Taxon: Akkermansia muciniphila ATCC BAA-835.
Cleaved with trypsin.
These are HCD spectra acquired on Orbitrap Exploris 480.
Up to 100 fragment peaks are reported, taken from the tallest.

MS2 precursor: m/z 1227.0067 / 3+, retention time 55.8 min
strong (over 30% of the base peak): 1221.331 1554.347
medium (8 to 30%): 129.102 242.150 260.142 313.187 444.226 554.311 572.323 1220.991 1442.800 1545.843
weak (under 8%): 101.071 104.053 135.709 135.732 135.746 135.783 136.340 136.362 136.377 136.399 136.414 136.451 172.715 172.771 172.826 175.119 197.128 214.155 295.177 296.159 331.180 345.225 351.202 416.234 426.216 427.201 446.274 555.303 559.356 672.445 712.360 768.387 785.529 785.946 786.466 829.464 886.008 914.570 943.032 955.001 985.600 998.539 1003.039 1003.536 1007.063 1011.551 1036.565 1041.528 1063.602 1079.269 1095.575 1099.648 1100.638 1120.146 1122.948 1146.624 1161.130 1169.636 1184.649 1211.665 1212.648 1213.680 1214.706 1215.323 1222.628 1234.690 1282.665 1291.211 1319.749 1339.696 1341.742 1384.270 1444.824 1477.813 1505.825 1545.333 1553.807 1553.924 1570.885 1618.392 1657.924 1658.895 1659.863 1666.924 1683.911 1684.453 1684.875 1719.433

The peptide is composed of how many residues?
The peptide has 33 residues.

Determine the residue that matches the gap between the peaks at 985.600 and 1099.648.
The spacing of 114.048 matches asparagine (N), whose residue mass is 114.043.

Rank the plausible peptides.
QLAMKPGWEGLQTLLQNISKTQNNAELLLTGLR, almost certain

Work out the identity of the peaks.
1221.331,precursor-17^3
1554.347,y28^2
1220.991,precursor-18^3
313.187,b3
444.226,b4
242.150,b2
1442.800,y13
554.311,b5-18
260.142,int MK
572.323,b5
1545.843,y28-17^2
829.464,y15^2
1213.680,y11
1657.924,y15
1341.742,y12
1319.749,y24^2
559.356,y5
214.155,a2
1618.392,y29^2
446.274,y4
426.216,b4-18
785.529,y7
1384.270,y25^2
1658.895,b30-18^2
296.159,b3-17
1146.624,y31^3
1063.602,y19^2
672.445,y6
1099.648,y10
331.180,int AMK
943.032,y17^2
175.119,y1
1007.063,y18^2
345.225,y3
555.303,b5-17
427.201,b4-17
785.946,y14^2
1505.825,y27^2
295.177,b3-18
416.234,a4
985.600,y9
914.570,y8
1234.690,y22^2
1003.536,b18-17^2 M+1
1570.885,y14
1122.948,y30^3
998.539,y18-17^2
1011.551,b18^2
1120.146,y20^2
886.008,y16^2
1553.807,b14
712.360,b13-17^2
1161.130,b21-17^2
1545.333,y28-18^2
1041.528,b9
1169.636,b21^2
1683.911,y30^2
1003.039,b18-17^2
955.001,b17^2
1719.433,y31^2
1666.924,b15
101.071,a1
104.053,M immonium
1339.696,b12